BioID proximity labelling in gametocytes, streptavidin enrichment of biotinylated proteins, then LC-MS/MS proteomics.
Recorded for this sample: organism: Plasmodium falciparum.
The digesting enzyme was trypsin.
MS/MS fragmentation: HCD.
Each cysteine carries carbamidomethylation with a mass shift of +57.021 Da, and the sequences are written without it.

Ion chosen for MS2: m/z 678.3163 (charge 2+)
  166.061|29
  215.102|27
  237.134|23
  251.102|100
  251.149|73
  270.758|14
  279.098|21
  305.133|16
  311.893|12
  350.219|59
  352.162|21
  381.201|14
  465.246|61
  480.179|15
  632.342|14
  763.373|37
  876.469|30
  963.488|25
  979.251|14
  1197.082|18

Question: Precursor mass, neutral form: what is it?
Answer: With 1.00728 as the proton mass, (m/z − 1.00728) × 2 = 1354.618 Da.

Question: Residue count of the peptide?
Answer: 11 residues.

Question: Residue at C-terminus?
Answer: Residue: lysine (K).

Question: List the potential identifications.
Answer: DYNSLMDQNKK
Estimated confidence: confident
Runners-up: n/a

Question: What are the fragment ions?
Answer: {"a(2)": 251.10, "y(6)": 763.37, "y(7)": 876.47, "y(8)": 963.49, "b(2)": 279.10, "b(4)": 480.18, "y(5)": 632.34}

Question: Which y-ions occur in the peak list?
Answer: y5, y6, y7 and y8.

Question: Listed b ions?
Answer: b2 and b4.

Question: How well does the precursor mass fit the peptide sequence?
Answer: With a calculated m/z of 678.3166, the error comes to -0.5 ppm.